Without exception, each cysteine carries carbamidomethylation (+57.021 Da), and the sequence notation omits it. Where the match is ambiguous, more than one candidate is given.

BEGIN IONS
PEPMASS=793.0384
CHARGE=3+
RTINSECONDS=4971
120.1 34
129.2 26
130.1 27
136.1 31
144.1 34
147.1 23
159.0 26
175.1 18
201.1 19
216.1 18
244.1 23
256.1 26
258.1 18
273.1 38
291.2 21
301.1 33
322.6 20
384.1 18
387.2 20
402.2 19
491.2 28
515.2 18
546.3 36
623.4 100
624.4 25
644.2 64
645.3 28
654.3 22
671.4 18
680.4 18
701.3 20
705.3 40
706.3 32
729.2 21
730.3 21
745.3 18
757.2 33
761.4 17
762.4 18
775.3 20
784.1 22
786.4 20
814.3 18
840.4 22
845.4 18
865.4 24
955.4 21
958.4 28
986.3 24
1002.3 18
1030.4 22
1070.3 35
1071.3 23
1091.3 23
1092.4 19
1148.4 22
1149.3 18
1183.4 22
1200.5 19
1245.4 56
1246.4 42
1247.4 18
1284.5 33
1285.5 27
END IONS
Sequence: IANTDWASCLPGPECPSNFLK
Certainty: strong, 90%
Alternatives: n/a
Modifications: only the fixed ones | Molecular formula: C104H157N27O33S2 | Monoisotopic mass: 2376.0879 Da | Explained intensity: 40% | Bonds covered: 9 of 20 | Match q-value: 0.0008 | Species: Exaiptasia diaphana | Residues the ladder does not order: I1-D5, A7-L10, P13-E14, P16-N18, F19-L20
Labelled peaks: Imm-F (120.1), y1-NH3 (130.1), y1 (147.1), Imm-W (159.0), b5 (515.2), y9 2+ (546.3), y11 2+ (623.4), b12 2+ (644.2), b6 (701.3), y6 (705.3), b14 2+ (757.2), y7 (865.4), b18 2+ (986.3), b9-NH3 (1002.3), y9 (1091.3), y9 iso1 (1092.4), y10 (1148.4), y10 iso1 (1149.3), y11 (1245.4), y11 iso1 (1246.4)

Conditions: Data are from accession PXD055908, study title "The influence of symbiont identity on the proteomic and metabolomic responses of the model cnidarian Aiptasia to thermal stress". Organism of origin: Exaiptasia diaphana. The sample: material: host tissue fraction (symbionts removed). Digestion was done with trypsin. Fragmentation by HCD; spectra measured on Orbitrap Fusion Lumos. MS2 resolution: low (0.5 m/z tolerance).